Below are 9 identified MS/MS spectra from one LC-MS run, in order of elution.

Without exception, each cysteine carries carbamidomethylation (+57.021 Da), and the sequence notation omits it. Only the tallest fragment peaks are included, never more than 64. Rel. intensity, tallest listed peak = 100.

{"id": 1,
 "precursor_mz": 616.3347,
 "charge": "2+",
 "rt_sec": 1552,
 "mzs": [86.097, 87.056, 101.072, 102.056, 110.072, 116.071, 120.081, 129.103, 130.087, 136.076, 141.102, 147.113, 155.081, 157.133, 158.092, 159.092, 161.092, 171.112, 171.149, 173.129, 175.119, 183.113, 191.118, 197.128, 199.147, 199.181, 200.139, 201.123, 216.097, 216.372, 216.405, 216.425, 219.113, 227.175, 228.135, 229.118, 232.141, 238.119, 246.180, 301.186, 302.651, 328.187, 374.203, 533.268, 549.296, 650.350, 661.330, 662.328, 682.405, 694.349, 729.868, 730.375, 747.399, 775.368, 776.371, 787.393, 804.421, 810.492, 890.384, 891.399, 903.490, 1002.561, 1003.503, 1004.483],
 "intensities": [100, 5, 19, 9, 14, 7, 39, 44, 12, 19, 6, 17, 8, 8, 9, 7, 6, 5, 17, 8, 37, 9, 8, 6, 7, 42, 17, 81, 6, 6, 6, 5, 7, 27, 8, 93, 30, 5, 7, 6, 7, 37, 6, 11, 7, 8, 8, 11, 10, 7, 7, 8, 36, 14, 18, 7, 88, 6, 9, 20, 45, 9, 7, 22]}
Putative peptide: DIVVGPTSSSIR selected as M+1
Match confidence: 0.90
Intensity explained: 49%
Source protein: Tyrosine protein phosphatase non receptor type (EmuJ_000945550, A0A068YB25)
Residues: 1707-1718
Species: Echinococcus multilocularis
Neutral mass: 1230.655 Da (M+1 peak)
Residues whose order the peaks leave open: D1-I2, S8-I11
Marked peaks: imm L/I at 86.097, int(GP) at 155.081, y1-NH3 at 158.092, y1 at 175.119, a2 at 201.123, b2 at 229.118, b3 at 328.187, y7++ at 374.203, y5 at 549.296, y6 at 650.350, y7-NH3 at 730.375, y7 at 747.399, y8-NH3 at 787.393, y8 at 804.421, y9 at 903.490, y10 at 1002.561

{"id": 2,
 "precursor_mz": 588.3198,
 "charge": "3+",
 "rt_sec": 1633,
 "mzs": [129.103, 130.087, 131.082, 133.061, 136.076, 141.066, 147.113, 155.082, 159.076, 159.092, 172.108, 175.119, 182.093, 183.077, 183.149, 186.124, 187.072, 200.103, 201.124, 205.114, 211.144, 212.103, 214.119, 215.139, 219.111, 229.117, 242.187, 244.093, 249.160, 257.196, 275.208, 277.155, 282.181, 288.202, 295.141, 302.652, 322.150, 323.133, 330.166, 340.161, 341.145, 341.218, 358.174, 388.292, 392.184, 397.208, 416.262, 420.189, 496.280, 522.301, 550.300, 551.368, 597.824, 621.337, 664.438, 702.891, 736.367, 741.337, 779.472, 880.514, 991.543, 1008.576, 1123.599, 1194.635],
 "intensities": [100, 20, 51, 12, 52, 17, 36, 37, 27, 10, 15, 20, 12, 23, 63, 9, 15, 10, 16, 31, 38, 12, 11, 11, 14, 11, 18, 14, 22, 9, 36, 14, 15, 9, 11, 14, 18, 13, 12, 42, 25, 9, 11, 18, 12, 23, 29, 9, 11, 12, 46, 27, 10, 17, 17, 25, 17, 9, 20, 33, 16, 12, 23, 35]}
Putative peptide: QAGTPLADQTDIYLKK selected as M+1
Match confidence: 0.99
Intensity explained: 76%
Neutral mass: 1761.938 Da (M+1 peak)
Residues whose order the peaks leave open: Q1-A2, G3-T4, P5-L6, I12-Y13
Marked peaks: y1-H2O at 129.103, y1-NH3 at 130.087, int(GT-CO) at 131.082, imm Y at 136.076, int(GT-H2O) at 141.066, y1 at 147.113, int(GT) at 159.076, a2 at 172.108, b2-H2O at 182.093, b2-NH3 at 183.077, int(PL-CO) at 183.149, int(AD) at 187.072, b2 at 200.103, int(DI-CO) at 201.124, int(PL) at 211.144, int(DI) at 229.117, int(LK) at 242.187, int(DQ) at 244.093, int(IY-CO) at 249.160, y2-H2O at 257.196, y2 at 275.208, int(IY) at 277.155, int(PLA) at 282.181, int(TDI) at 330.166, b4-H2O at 340.161, b4-NH3 at 341.145, b4 at 358.174, y3 at 388.292, int(DIY) at 392.184, int(PLAD) at 397.208, y8-NH3++ at 496.280, b6-H2O at 550.300, y10++ at 597.824, b7-H2O at 621.337, y5 at 664.438, y12++ at 702.891, b8-H2O at 736.367, y6 at 779.472, y7 at 880.514, y8-NH3 at 991.543, y8 at 1008.576, y9 at 1123.599, y10 at 1194.635

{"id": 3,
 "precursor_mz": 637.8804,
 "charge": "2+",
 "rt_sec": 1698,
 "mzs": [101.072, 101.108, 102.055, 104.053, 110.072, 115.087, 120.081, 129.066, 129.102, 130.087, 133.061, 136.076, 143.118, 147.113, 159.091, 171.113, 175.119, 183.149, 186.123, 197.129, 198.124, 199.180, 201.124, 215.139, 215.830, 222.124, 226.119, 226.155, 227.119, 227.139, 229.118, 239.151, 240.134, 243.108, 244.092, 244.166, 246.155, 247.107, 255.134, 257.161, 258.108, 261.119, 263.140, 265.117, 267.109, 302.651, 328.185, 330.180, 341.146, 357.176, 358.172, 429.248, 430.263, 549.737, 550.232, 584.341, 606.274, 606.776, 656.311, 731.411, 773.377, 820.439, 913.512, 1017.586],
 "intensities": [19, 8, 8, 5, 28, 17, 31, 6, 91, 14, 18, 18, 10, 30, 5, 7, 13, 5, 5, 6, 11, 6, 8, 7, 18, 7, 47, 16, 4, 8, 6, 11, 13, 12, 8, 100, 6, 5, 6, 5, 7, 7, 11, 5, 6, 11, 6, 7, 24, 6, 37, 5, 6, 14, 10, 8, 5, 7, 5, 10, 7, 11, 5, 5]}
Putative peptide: KQEVVFISVPK selected as M+1
Match confidence: 0.99
Intensity explained: 45%
Source protein: Microtubule actin cross linking factor 1 (EmuJ_000471500, A0A068Y5P3)
Residues: 2738-2748
Species: Echinococcus multilocularis
Neutral mass: 1273.746 Da (M+1 peak)
Residues whose order the peaks leave open: K1-Q2, E3-V5, S8-V9
Marked peaks: imm Q at 101.072, a1 at 101.108, imm E at 102.055, imm F at 120.081, y1-H2O at 129.102, y1-NH3 at 130.087, y1 at 147.113, y2-H2O at 226.155, y2-NH3 at 227.139, b2-H2O at 239.151, b2-NH3 at 240.134, y2 at 244.166, b2 at 257.161, int(EVV) at 328.185, int(QEV) at 357.176, y4 at 430.263, b5 at 584.341, b6 at 731.411, b8-H2O at 913.512

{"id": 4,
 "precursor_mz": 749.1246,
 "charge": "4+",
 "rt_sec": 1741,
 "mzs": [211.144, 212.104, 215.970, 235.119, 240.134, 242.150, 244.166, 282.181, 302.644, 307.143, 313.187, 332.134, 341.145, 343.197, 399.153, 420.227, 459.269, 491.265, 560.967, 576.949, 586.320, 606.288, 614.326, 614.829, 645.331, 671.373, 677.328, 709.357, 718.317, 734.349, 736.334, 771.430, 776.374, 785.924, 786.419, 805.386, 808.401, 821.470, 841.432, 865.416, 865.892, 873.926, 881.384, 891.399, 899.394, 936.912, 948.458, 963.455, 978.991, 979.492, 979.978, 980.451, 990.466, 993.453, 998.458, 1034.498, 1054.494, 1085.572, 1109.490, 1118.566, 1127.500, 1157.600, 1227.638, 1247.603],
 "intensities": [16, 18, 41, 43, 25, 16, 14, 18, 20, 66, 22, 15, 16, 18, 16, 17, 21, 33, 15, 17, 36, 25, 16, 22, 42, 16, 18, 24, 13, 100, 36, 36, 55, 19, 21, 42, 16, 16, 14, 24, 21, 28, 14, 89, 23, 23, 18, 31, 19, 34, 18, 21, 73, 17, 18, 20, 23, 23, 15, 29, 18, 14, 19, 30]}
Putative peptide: VKNNESVHAVAMHPTMPLAASAGADALCK selected as M+3
Match confidence: 0.90
Intensity explained: 33%
Source protein: Striatin (EmuJ_000466700, A0A068XYD7)
Residues: 804-832
Species: Echinococcus multilocularis
Neutral mass: 2992.469 Da (M+3 peak)
Residues whose order the peaks leave open: V1-A9, V10-H13, P14-T15, P17-L18, A20-S21, C28-K29
Marked peaks: b2-NH3 at 211.144, int(AVA) at 242.150, int(PLA) at 282.181, y2 at 307.143, int(LAAS) at 343.197, y3 at 420.227, y4 at 491.265, y5 at 606.288, y6 at 677.328, b13++ at 709.357, y7 at 734.349, y8 at 805.386, b15++ at 808.401, b16-NH3++ at 865.416, b16++ at 873.926, y10 at 963.455, b18++ at 978.991, b9 at 979.492, y11 at 1034.498

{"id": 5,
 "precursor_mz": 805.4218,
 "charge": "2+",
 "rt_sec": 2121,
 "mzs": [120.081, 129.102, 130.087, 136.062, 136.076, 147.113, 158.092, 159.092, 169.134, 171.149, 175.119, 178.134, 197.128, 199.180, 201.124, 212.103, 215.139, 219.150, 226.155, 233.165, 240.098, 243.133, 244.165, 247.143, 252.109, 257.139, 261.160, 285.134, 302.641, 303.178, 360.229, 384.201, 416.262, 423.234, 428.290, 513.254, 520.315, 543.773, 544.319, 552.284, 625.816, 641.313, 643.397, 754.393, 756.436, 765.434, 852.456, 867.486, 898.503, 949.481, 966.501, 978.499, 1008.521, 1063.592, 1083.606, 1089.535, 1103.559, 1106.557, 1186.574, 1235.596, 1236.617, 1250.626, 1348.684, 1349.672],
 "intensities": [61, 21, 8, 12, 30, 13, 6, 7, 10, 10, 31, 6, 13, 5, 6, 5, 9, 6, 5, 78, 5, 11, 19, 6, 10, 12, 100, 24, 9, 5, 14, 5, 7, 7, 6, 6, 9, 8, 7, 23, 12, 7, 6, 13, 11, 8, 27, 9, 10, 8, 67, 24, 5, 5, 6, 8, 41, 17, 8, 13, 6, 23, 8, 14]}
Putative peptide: LFLEQGDYVQLQR selected as M+1
Match confidence: 0.99
Intensity explained: 42%
Neutral mass: 1608.829 Da (M+1 peak)
Residues whose order the peaks leave open: L1-F2, G6-V9
Marked peaks: imm F at 120.081, imm Y at 136.076, y1-NH3 at 158.092, y1 at 175.119, int(LE-CO) at 215.139, a2 at 233.165, int(LE) at 243.133, b2 at 261.160, y2 at 303.178, y3 at 416.262, y4 at 544.319, y8 at 978.499, y9-NH3 at 1089.535, y9 at 1106.557, y10 at 1235.596, y11 at 1348.684
Likely interfering peptide: LFVFHNSTQLFTR [z=2] - b3 at 360.229, y3 at 423.234, y7 at 852.456, y8 at 966.501, y9 at 1103.559, y10 at 1250.626

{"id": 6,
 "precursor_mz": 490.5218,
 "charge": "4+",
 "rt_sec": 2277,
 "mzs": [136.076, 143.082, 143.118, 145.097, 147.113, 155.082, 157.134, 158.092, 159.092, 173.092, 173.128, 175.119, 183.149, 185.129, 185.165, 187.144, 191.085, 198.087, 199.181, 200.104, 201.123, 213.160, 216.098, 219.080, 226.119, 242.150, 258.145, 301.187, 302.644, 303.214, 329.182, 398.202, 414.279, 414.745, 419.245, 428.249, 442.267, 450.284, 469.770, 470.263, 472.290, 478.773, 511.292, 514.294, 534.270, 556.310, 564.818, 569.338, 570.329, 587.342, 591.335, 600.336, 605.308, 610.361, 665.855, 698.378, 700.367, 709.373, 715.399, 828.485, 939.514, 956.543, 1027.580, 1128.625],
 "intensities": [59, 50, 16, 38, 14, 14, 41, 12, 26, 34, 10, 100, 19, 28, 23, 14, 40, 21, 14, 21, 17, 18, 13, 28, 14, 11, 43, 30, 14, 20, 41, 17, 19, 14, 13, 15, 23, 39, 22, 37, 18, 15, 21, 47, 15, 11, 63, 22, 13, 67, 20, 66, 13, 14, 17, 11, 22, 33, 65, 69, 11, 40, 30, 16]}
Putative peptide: IASGLVSMATAQLQHFKR selected as M+1
Match confidence: 0.99
Intensity explained: 74%
Source protein: SH3 domain GRB2 endophilin B2 (EmuJ_000452600, A0A068Y4T0)
Residues: 238-255
Species: Echinococcus multilocularis
Neutral mass: 1958.058 Da (M+1 peak)
Residues whose order the peaks leave open: I1-A2, S3-G4
Marked peaks: int(AT-CO) at 145.097, int(AT-H2O) at 155.082, a2 at 157.134, y1-NH3 at 158.092, int(AT) at 173.092, y1 at 175.119, b2 at 185.129, int(LV-CO) at 185.165, int(SM-CO) at 191.085, int(ASG-H2O) at 198.087, int(AQ) at 200.104, int(LV) at 213.160, int(ASG) at 216.098, int(SM) at 219.080, int(QL) at 242.150, int(SGL) at 258.145, a4 at 301.187, y2 at 303.214, b4 at 329.182, y6++ at 414.745, b5 at 442.267, y3 at 450.284, y7-NH3++ at 470.263, y7++ at 478.773, y8++ at 514.294, y9-NH3++ at 556.310, y9++ at 564.818, y4 at 587.342, y10-H2O++ at 591.335, y10++ at 600.336, b7-H2O at 610.361, y11++ at 665.855, y5-NH3 at 698.378, y12-H2O++ at 700.367, y12++ at 709.373, y5 at 715.399, y6 at 828.485, y7-NH3 at 939.514, y7 at 956.543, y8 at 1027.580, y9 at 1128.625

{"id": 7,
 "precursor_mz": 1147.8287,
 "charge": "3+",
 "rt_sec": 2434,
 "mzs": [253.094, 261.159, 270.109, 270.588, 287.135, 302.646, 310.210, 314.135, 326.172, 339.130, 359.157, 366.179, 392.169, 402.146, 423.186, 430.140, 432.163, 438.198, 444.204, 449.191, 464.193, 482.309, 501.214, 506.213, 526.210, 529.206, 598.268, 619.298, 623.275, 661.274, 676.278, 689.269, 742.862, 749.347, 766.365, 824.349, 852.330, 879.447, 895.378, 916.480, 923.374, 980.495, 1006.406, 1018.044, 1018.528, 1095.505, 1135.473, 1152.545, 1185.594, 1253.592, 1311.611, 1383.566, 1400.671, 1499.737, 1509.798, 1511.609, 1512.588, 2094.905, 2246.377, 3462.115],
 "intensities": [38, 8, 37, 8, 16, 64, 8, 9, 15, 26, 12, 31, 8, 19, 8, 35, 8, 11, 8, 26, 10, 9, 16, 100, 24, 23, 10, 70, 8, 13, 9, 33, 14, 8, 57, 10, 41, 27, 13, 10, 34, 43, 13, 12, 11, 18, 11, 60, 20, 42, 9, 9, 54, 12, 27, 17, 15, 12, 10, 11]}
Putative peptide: DHICYYATETEQPDGCVFTGDTLFLGGCGR selected as M+2
Match confidence: 0.98
Intensity explained: 70%
Source protein: hydroxyacylglutathione hydrolase (EmuJ_000704000, A0A068Y8E0)
Residues: 137-166
Species: Echinococcus multilocularis
Neutral mass: 3440.464 Da (M+2 peak)
Residues whose order the peaks leave open: D1-H2, T8-E11, P13-C16, C28-R30
Marked peaks: b2 at 253.094, int(LF) at 261.159, int(PDG) at 270.109, int(TEQ) at 359.157, b3 at 366.179, y3 at 392.169, int(PDGC) at 430.140, y4-NH3 at 432.163, y4 at 449.191, int(GCVF) at 464.193, y5 at 506.213, b4 at 526.210, int(PDGCV) at 529.206, y6 at 619.298, a5 at 661.274, int(PDGCVF) at 676.278, b5 at 689.269, y7-NH3 at 749.347, y7 at 766.365, b6 at 852.330, y8 at 879.447, a7 at 895.378, b7 at 923.374, y9 at 980.495, b8-H2O at 1006.406, y10 at 1095.505, y11 at 1152.545, y12 at 1253.592, b11 at 1383.566, y13 at 1400.671, y14 at 1499.737, b12 at 1511.609

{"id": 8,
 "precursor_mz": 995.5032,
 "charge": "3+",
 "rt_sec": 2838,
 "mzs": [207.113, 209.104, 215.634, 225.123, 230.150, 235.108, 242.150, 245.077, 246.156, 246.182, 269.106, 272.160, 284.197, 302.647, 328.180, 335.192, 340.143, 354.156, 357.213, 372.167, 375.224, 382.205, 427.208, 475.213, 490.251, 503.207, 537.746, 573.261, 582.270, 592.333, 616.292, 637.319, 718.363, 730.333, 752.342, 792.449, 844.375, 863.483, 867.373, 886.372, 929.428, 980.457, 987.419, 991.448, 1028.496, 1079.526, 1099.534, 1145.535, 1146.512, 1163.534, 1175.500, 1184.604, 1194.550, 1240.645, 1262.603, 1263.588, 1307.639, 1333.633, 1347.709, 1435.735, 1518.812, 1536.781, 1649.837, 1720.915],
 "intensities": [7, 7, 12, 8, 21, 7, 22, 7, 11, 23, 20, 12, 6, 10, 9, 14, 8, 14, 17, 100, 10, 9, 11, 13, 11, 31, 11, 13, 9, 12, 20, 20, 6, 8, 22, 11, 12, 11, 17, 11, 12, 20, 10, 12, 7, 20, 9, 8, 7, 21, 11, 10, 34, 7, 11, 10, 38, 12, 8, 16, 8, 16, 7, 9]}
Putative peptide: YAHMINNFTAVALTKLDVLDDFDEVK selected as M+2
Match confidence: 0.99
Intensity explained: 75%
Source protein: Adenylosuccinate synthetase (EmuJ_001056900, A0A068YL28)
Residues: 308-333
Species: Echinococcus multilocularis
Neutral mass: 2983.488 Da (M+2 peak)
Residues whose order the peaks leave open: Y1-A2, T9-A10, V25-K26
Marked peaks: a2 at 207.113, int(AH) at 209.104, int(TK) at 230.150, b2 at 235.108, int(AVA) at 242.150, int(DE) at 245.077, y2 at 246.182, int(HM) at 269.106, int(TAV) at 272.160, int(VAL) at 284.197, int(AHM) at 340.143, b3-H2O at 354.156, y3-H2O at 357.213, b3 at 372.167, y3 at 375.224, a4 at 475.213, y4 at 490.251, b4 at 503.207, b9-H2O++ at 537.746, b10-H2O++ at 573.261, b10++ at 582.270, b5 at 616.292, y5 at 637.319, y12++ at 718.363, b6 at 730.333, y6 at 752.342, b7 at 844.375, y7 at 867.373, y8 at 980.457, b8 at 991.448, y9 at 1079.526, b10-NH3 at 1146.512, b10 at 1163.534, y10 at 1194.550, y22++ at 1240.645, b11 at 1262.603, y11 at 1307.639, b12 at 1333.633, y12 at 1435.735, y13 at 1536.781, y15 at 1720.915

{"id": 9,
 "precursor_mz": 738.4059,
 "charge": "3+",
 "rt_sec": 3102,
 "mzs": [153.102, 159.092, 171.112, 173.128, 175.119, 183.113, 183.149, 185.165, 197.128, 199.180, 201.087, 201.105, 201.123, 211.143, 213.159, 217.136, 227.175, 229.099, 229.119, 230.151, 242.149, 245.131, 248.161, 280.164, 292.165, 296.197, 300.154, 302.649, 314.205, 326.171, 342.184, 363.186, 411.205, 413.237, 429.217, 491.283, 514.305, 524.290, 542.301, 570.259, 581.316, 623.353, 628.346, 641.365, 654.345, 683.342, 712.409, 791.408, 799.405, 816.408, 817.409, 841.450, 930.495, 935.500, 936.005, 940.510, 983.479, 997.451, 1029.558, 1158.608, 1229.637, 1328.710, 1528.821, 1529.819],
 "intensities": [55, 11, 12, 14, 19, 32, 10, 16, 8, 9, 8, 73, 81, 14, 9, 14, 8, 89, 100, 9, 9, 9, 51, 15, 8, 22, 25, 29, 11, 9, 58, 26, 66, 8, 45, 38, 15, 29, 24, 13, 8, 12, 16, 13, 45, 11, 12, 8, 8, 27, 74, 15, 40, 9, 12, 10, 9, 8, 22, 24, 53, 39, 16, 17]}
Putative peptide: IDIPMLSIVAEVIYYKDTK selected as M+2
Match confidence: 0.99
Intensity explained: 70%
Source protein: Estrogen regulated protein EP45 (serpin3Emu, A0A068YBJ6)
Residues: 236-254
Species: Echinococcus multilocularis
Neutral mass: 2212.196 Da (M+2 peak)
Residues whose order the peaks leave open: I1-D2, P4-L6, S7-I8, T18-K19
Marked peaks: int(VA) at 171.112, int(IP-CO) at 183.149, int(IV-CO) at 185.165, int(AE) at 201.087, int(PM-CO) at 201.105, a2 at 201.123, int(IP) at 211.143, int(IV) at 213.159, int(ML-CO) at 217.136, int(PM) at 229.099, b2 at 229.119, y2-H2O at 230.151, int(ML) at 245.131, y2 at 248.161, int(YK) at 292.165, int(VAE) at 300.154, a3 at 314.205, int(DIP) at 326.171, int(IPM) at 342.184, y3 at 363.186, int(IVAE) at 413.237, int(PMLS) at 429.217, y4 at 491.283, int(PMLSI) at 542.301, int(YYKD) at 570.259, int(PMLSIV) at 641.365, y5 at 654.345, y6-H2O at 799.405, y6 at 817.409, y7 at 930.495, y16++ at 935.500, y16++ isotope at 936.005, y8 at 1029.558, y9 at 1158.608, y10 at 1229.637, y11 at 1328.710, y13 at 1528.821, y13 isotope at 1529.819

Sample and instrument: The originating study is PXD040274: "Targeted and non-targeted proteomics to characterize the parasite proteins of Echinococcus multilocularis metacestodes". The analysed material came from Echinococcus multilocularis. Vesicle tissue lysed in 8 M urea, reduced, alkylated, short SDS-PAGE, lane cut into five slices, in-gel trypsin digestion; nanoLC C18 40-min gradient on Q Exactive, data-dependent top-10 label-free acquisition. Conditions of this sample: material: metacestode vesicle tissue; method: nanoLC C18, Q Exactive, data-dependent label-free. Digestion protease: trypsin. Fragmentation by HCD.